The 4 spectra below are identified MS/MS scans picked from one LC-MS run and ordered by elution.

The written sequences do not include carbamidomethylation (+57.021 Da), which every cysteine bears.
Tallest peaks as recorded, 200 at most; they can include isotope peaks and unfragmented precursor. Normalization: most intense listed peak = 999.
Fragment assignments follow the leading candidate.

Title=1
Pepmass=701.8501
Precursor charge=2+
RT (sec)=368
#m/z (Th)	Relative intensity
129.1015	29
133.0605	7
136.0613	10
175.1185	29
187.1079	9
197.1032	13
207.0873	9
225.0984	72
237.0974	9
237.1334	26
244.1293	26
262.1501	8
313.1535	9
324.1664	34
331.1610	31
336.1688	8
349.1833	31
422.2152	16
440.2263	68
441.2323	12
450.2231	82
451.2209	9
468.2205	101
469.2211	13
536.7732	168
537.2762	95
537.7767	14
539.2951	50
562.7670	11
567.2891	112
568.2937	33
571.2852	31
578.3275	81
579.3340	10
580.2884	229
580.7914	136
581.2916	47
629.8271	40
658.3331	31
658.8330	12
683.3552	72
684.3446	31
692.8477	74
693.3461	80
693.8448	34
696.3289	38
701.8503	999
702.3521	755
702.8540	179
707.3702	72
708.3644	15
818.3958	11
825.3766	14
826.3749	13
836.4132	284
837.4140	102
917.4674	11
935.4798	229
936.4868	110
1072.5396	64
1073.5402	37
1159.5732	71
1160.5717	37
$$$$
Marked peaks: y1 175.1185; y2 262.1501; y3 349.1833; y5 578.3275; y6 707.3702; y7 836.4132; y8 935.4798; y9 1072.5396; y9^2 536.7732; y10 1159.5732; y10^2 580.2884; y11^2 629.8271; y12^2 658.3331; b3 244.1293; b4 331.1610; b5 468.2205; b6 567.2891; b7 696.3289; b8 825.3766; b11^2 571.2852; y7-H2O 818.3958; y8-H2O 917.4674; b4-H2O 313.1535; b11-NH3^2 562.7670; a5 440.2263; a6 539.2951; p-H2O^2 692.8477; p-NH3^2 693.3461; p^2 701.8503; int. VS 187.1079; int. SH-CO 197.1032; int. SH-H2O 207.0873; int. SH 225.0984; int. HV 237.1334; int. VSH 324.1664; a5 isotope 441.2323; b5 isotope 469.2211; y9^2 isotope 537.2762; y9^2 2nd isotope 537.7767; b6 isotope 568.2937; y5 isotope 579.3340; y10^2 isotope 580.7914; y10^2 2nd isotope 581.2916; y12^2 isotope 658.8330; p-NH3^2 isotope 693.8448; p^2 isotope 702.3521; p^2 2nd isotope 702.8540; b8 isotope 826.3749; y7 isotope 837.4140; y8 isotope 936.4868; y9 isotope 1073.5402; y10 isotope 1160.5717
Rank 1: SGVSHVEEKTSSR [almost certain]
Intensity explained: 94%

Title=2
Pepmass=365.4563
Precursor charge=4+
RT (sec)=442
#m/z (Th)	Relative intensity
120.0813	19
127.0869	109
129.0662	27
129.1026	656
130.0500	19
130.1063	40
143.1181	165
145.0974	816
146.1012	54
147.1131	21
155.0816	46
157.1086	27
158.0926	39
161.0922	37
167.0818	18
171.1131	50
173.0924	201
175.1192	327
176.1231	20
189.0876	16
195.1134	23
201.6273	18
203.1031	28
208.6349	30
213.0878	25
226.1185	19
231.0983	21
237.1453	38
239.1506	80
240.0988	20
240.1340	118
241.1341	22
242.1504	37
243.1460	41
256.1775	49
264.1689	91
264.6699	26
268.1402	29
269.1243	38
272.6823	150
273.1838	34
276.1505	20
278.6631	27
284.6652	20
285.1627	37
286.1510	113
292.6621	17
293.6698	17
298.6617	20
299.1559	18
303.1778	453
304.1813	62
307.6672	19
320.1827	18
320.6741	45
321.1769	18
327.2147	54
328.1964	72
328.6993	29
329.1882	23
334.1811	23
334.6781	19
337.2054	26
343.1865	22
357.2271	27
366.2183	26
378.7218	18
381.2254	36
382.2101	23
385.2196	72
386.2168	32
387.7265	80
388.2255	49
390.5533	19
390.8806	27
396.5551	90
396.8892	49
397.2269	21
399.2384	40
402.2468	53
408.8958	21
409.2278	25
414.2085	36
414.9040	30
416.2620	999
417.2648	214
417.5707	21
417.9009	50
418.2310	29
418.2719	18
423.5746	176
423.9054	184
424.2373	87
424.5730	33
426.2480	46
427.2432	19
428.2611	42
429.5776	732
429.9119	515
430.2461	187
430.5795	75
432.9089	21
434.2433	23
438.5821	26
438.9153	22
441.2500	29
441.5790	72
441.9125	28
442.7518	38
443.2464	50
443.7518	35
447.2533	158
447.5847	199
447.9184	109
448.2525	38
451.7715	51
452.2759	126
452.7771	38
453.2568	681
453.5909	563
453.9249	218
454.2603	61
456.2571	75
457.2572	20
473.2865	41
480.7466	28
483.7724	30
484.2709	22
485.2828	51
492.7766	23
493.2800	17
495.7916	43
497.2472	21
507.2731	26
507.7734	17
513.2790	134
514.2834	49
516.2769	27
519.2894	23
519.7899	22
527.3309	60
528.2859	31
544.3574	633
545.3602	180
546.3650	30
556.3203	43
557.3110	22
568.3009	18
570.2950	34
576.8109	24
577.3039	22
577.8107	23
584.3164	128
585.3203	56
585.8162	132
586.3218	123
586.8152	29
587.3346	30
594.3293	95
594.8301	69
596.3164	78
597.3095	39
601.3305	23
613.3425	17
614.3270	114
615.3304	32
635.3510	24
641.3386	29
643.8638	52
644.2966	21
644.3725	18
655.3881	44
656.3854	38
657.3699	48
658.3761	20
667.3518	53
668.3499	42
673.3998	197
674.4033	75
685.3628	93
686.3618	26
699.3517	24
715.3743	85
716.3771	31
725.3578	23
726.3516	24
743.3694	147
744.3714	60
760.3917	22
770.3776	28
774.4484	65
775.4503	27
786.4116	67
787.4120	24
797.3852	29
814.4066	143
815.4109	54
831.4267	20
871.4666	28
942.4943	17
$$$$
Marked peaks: y1 175.1192; y2 303.1778; y3 416.2620; y3^2 208.6349; y4 544.3574; y4^2 272.6823; y5 673.3998; y5^2 337.2054; y6 774.4484; y6^2 387.7265; y8^2 516.2769; y9^2 594.3293; y9^3 396.5551; y10^2 643.8638; y10^3 429.5776; y11^3 453.2568; b2 173.0924; b4 428.2611; b6 685.3628; b6^2 343.1865; b7 786.4116; b10^3 386.2168; y1-H2O 157.1086; y1-NH3 158.0926; y2-NH3 286.1510; y3-NH3 399.2384; y4-NH3 527.3309; y4-NH3^2 264.1689; y5-H2O 655.3881; y5-H2O^2 328.1964; y6-H2O^2 378.7218; y7-H2O^2 442.7518; y7-NH3^2 443.2464; y8-H2O^2 507.2731; y9-NH3^2 585.8162; y10-NH3^2 635.3510; b2-H2O 155.0816; b6-H2O 667.3518; b6-H2O^2 334.1811; a2 145.0974; a6 657.3699; int. AV-CO 143.1181; int. AV 171.1131; int. TE-CO 203.1031; int. TE-H2O 213.0878; int. TE 231.0983; int. LQ 242.1504; int. VR 256.1775; int. AVR 327.2147; int. VRE 385.2196; int. REQ 414.2085; int. AVRE 456.2571; int. VREQ 513.2790; a2 isotope 146.1012; y1 isotope 176.1231; y4-NH3^2 isotope 264.6699; y4^2 isotope 273.1838; y2 isotope 304.1813; y5-H2O^2 isotope 328.6993; y6^2 isotope 388.2255; y9^3 isotope 396.8892; y9^3 2nd isotope 397.2269; y3 isotope 417.2648; y10^3 isotope 429.9119; y10^3 2nd isotope 430.2461; y10^3 3rd isotope 430.5795; y7-NH3^2 isotope 443.7518; y11^3 isotope 453.5909; y11^3 2nd isotope 453.9249; y11^3 3rd isotope 454.2603; int. AVRE isotope 457.2572; y8-H2O^2 isotope 507.7734; int. VREQ isotope 514.2834; y4 isotope 545.3602; y4 2nd isotope 546.3650; y9-NH3^2 isotope 586.3218; y9^2 isotope 594.8301; y5-H2O isotope 656.3854; a6 isotope 658.3761; b6-H2O isotope 668.3499; y5 isotope 674.4033; b6 isotope 686.3618; y6 isotope 775.4503; b7 isotope 787.4120
Rank 1: TAVREQTEKLQR [almost certain]
Intensity explained: 66%

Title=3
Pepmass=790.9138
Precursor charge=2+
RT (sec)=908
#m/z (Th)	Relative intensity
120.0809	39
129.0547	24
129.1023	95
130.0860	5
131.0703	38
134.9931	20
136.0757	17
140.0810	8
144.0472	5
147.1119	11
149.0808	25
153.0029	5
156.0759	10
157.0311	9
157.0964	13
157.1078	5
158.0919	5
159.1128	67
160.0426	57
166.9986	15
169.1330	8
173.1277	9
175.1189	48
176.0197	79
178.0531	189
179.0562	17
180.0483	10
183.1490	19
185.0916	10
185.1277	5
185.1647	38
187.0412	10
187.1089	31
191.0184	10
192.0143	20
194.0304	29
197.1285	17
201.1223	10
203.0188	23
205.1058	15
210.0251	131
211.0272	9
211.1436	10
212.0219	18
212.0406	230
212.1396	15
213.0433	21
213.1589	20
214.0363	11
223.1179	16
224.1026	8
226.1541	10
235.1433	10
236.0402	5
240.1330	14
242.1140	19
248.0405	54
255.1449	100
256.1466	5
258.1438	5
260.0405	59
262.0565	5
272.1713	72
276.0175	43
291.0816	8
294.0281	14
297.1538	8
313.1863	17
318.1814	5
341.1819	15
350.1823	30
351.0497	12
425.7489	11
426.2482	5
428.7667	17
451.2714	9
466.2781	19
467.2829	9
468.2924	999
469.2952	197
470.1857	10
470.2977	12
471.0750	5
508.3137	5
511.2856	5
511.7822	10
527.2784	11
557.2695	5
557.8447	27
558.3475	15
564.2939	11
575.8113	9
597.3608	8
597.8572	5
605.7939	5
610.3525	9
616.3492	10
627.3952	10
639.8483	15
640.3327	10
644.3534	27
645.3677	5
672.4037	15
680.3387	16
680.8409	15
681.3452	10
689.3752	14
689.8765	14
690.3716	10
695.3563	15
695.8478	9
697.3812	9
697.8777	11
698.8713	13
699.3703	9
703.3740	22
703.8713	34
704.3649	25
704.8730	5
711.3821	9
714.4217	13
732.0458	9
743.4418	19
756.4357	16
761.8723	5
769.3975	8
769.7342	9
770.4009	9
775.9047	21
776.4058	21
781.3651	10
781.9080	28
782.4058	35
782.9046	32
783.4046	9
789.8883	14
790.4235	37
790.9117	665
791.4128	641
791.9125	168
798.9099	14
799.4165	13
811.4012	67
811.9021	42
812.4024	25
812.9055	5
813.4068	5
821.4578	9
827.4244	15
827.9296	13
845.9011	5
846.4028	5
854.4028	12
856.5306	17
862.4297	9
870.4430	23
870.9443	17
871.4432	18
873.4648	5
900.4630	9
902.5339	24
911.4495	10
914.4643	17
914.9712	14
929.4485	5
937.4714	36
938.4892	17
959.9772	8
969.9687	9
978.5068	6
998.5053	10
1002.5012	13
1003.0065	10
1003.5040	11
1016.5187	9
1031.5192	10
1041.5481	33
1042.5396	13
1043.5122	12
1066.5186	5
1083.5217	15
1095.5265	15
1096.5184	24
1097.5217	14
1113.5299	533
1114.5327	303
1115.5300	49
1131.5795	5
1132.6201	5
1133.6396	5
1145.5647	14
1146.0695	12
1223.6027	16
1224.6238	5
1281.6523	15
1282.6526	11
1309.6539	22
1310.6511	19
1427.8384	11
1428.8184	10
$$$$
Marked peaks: y1 175.1189; y2 272.1713; y4 468.2924; y6 711.3821; y8 937.4714; y12^2 698.8713; b2 185.0916; b3 242.1140; b4 341.1819; b6 644.3534; b8 870.4430; b9 998.5053; b10 1113.5299; b10^2 557.2695; b11^2 605.7939; b12 1309.6539; y1-H2O 157.1078; y1-NH3 158.0919; y2-NH3 255.1449; y4-NH3 451.2714; y10-NH3 1223.6027; b3-H2O 224.1026; b10-H2O 1095.5265; a2 157.0964; a4 313.1863; a12 1281.6523; p-H2O^2 781.9080; p-NH3^2 782.4058; p^2 790.9117; int. PV-CO 169.1330; int. PV 197.1285; int. PEQD 470.1857; immonium F 120.0809; y2-NH3 isotope 256.1466; y4 isotope 469.2952; y4 2nd isotope 470.2977; y12^2 isotope 699.3703; p-NH3^2 isotope 782.9046; p-NH3^2 2nd isotope 783.4046; p^2 isotope 791.4128; p^2 2nd isotope 791.9125; b8 isotope 871.4432; b10 isotope 1114.5327; b10 2nd isotope 1115.5300; a12 isotope 1282.6526; b12 isotope 1310.6511
Rank 1: SPGVFRPEQDPVPR [almost certain]
Intensity explained: 59%

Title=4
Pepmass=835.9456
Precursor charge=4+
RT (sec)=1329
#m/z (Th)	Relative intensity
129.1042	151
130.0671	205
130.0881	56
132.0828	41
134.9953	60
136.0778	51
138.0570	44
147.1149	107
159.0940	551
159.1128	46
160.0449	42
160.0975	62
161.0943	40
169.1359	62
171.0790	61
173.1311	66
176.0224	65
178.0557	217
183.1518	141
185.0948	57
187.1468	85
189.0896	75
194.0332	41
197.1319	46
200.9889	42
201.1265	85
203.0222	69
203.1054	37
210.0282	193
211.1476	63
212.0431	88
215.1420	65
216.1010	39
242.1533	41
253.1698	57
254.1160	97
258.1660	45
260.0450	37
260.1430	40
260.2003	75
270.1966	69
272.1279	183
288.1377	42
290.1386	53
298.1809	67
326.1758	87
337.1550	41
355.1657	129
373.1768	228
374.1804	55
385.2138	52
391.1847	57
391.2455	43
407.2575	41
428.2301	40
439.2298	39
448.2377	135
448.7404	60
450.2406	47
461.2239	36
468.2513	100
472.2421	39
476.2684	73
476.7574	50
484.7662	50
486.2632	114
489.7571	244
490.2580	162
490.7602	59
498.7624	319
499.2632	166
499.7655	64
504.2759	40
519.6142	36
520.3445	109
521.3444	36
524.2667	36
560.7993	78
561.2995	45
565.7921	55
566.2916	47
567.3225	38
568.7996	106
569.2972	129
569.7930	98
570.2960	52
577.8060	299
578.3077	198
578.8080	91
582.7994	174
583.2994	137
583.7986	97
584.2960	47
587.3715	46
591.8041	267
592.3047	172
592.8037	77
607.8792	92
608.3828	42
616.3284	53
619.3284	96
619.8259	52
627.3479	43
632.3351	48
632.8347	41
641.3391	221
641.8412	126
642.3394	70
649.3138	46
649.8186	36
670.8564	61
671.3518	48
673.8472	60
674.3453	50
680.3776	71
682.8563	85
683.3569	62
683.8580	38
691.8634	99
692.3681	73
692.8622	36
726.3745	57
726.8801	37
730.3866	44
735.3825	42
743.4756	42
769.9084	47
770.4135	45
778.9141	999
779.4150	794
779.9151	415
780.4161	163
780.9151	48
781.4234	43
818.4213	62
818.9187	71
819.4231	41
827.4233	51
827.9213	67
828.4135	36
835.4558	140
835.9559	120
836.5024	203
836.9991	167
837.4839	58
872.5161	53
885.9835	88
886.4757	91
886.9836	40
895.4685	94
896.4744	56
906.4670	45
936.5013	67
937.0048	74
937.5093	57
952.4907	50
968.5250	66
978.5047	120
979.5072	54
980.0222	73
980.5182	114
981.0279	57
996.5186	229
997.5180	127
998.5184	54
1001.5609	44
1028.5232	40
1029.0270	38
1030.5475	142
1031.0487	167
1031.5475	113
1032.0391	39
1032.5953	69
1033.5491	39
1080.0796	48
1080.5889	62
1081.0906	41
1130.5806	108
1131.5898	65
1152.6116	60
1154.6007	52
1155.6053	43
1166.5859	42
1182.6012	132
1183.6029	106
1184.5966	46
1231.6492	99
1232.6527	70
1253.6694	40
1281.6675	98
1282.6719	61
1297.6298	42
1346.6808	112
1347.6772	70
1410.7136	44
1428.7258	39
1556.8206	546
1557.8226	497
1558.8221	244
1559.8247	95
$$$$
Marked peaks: y1 147.1149; y2 260.2003; y3 391.2455; y5 587.3715; y6 743.4756; y7 872.5161; y8 1001.5609; y10 1231.6492; y10^2 616.3284; y11 1346.6808; y11^2 673.8472; y12^2 730.3866; y13 1556.8206; y13^2 778.9141; y13^3 519.6142; y15^2 885.9835; y16^2 936.5013; y17^2 980.0222; y18^2 1030.5475; y19^2 1080.0796; b2 270.1966; b3 407.2575; b4 520.3445; b5 680.3776; b7 895.4685; b7^2 448.2377; b8 996.5186; b8^2 498.7624; b9 1182.6012; b9^2 591.8041; b10 1281.6675; b10^2 641.3391; b11^2 691.8634; b12^2 735.3825; b13^3 524.2667; y1-H2O 129.1042; y1-NH3 130.0881; y13-H2O^2 769.9084; b2-NH3 253.1698; b7-H2O^2 439.2298; b8-H2O 978.5047; b8-H2O^2 489.7571; b9-H2O^2 582.7994; b10-H2O^2 632.3351; b11-H2O^2 682.8563; b12-H2O^2 726.3745; b14-H2O^2 827.4233; b14-NH3^2 827.9213; a8 968.5250; a9 1154.6007; a10 1253.6694; int. TS-CO 161.0943; int. PV-CO 169.1359; int. TS-H2O 171.0790; int. VT-CO 173.1311; int. IP-CO 183.1518; int. TT-H2O 185.0948; int. TI-CO 187.1468; int. TS 189.0896; int. PV 197.1319; int. VT 201.1265; int. TT 203.1054; int. IP 211.1476; int. TI 215.1420; int. TN 216.1010; int. TW-CO 260.1430; int. TST-H2O 272.1279; int. TW 288.1377; int. TST 290.1386; int. PID 326.1758; int. TSTT 391.1847; immonium W 159.0940; immonium W isotope 160.0975; b7^2 isotope 448.7404; b8-H2O^2 isotope 490.2580; b8-H2O^2 2nd isotope 490.7602; b8^2 isotope 499.2632; b8^2 2nd isotope 499.7655; b4 isotope 521.3444; b9-H2O^2 isotope 583.2994; b9-H2O^2 2nd isotope 583.7986; b9-H2O^2 3rd isotope 584.2960; b9^2 isotope 592.3047; b9^2 2nd isotope 592.8037; b10-H2O^2 isotope 632.8347; b10^2 isotope 641.8412; b10^2 2nd isotope 642.3394; y11^2 isotope 674.3453; b11-H2O^2 isotope 683.3569; b11-H2O^2 2nd isotope 683.8580; b11^2 isotope 692.3681; b12-H2O^2 isotope 726.8801; y13-H2O^2 isotope 770.4135; y13^2 isotope 779.4150; y13^2 2nd isotope 779.9151; y13^2 3rd isotope 780.4161; b7 isotope 896.4744; y16^2 isotope 937.0048; y16^2 2nd isotope 937.5093; b8-H2O isotope 979.5072; y17^2 isotope 980.5182; y17^2 2nd isotope 981.0279; b8 isotope 997.5180; b8 2nd isotope 998.5184; y18^2 isotope 1031.0487; y18^2 2nd isotope 1031.5475; y19^2 isotope 1080.5889; y19^2 2nd isotope 1081.0906; a9 isotope 1155.6053; b9 isotope 1183.6029; b9 2nd isotope 1184.5966; y10 isotope 1232.6527; b10 isotope 1282.6719; y11 isotope 1347.6772; y13 isotope 1557.8226; y13 2nd isotope 1558.8221; y13 3rd isotope 1559.8247
Rank 1: LRHLCTNTWVTSTTIPIDTEEERPVMLK [highly likely]
Intensity explained: 68%

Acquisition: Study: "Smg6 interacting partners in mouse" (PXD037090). Sample species: Mus musculus. The study asks how the NMD endonuclease SMG6 acts in male germ cells and whether it links to the chromatoid body and the piRNA pathway. Testis lysates from adult mice were immunoprecipitated with anti-SMG6, anti-SMG7 or rabbit IgG control, and the bound proteins were identified by mass spectrometry. Recorded for this sample: material: testis lysate; treatment: immunoprecipitation with anti-SMG7. Proteins were proteolysed with trypsin. Acquisition details: instrument LTQ Orbitrap Elite, fragmentation HCD.